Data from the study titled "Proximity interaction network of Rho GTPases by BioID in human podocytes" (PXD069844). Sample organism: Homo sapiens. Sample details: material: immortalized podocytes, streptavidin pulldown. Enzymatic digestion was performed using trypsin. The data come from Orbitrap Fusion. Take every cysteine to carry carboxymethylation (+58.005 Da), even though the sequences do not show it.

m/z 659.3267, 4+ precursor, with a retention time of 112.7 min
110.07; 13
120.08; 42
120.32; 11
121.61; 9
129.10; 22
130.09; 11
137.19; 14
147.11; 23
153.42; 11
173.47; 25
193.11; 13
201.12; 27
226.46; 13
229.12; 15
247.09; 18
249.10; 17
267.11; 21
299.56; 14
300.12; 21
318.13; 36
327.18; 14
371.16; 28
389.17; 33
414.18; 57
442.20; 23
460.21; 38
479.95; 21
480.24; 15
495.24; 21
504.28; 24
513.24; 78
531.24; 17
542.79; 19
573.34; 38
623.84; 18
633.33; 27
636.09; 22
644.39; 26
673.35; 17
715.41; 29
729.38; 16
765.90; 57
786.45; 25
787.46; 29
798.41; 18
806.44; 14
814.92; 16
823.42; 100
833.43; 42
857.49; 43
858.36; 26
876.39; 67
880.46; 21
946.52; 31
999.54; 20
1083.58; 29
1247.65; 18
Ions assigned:
- 147.11: y1 +K
- 504.28: y5
- 633.33: y6 +E
- 833.43: y8 +TV
- 946.52: y9 +L
- 1083.58: y10 +H
- 623.84: y11^2 +Y
- 673.35: y12^2 +V
- 765.90: y14^2 +GQ
- 823.42: y15^2 +D
- 267.11: b2 +EH
- 414.18: b3 +F
- 513.24: b4 +V
- 876.39: b7 +FTD
- 495.24: b8^2 +I
- 129.10: y1-18
- 130.09: y1-17
- 249.10: b2-18
- 201.12: int. TV
- 229.12: int. DI
- 110.07: Imm-H
- 120.08: Imm-F
Peptide matches:
  EHFVFTDIDGQVYHLTVEGNSVK, 0.99
Modified residues: none; Calculated monoisotopic mass: 2633.2762 Da; Matched intensity: 50%; Cleavages seen: 14 of 22; Protein: WD repeat-containing protein 11 (WDR11, Q9BZH6); Position in protein: 677-699; Organism: Homo sapiens; Stretches of unproven order: E1-H2, F5-D7, G10-Q11, T16-V17, G19-V22